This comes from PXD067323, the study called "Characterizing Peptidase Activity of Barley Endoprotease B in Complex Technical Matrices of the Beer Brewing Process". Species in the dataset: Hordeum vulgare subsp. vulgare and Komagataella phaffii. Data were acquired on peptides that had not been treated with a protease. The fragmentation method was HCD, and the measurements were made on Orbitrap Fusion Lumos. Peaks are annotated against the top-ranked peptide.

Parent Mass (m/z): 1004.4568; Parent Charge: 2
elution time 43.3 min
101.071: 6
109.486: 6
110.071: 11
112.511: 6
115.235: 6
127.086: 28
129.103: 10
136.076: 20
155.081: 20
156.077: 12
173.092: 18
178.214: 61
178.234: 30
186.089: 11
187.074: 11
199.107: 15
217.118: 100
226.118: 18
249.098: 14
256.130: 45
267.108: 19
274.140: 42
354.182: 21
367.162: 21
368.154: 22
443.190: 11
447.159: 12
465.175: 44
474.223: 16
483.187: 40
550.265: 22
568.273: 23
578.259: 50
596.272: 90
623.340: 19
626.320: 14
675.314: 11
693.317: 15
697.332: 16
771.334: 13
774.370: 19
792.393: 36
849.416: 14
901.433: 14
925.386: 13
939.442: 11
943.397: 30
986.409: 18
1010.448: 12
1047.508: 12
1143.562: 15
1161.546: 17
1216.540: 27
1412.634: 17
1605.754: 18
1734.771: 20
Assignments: 217.118 is y2, 274.140 is y3, 474.223 is y5, 1216.540 is y14, 1412.634 is y16, 267.108 is b2, 368.154 is b3, 483.187 is b4, 596.272 is b5, 693.317 is b6, 792.393 is b7, 849.416 is b8, 1047.508 is b10, 1161.546 is b12, 675.314 is b14++, 1605.754 is b17, 1734.771 is b18, 199.107 is y2-H2O, 256.130 is y3-H2O, 943.397 is y11-H2O, 249.098 is b2-H2O, 465.175 is b4-H2O, 578.259 is b5-H2O, 774.370 is b7-H2O, 1143.562 is b12-H2O, 568.273 is a5, 127.086 is GP-CO internal, 155.081 is GP internal, 186.089 is GQ internal, 101.071 is Q immonium, 110.071 is H immonium
Plausible peptides:
1) EHTDLPVGPTGGMGGQAEGPT (0.99)
Formula: C83H130N24O32S
Intensity explained: 67%
Cleavages seen: 14 of 20
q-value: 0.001
Observed mass: 2006.899 Da
Order not shown by the fragments: E1-H2, P9-T10, M13-G14, G15-Q16, P20-T21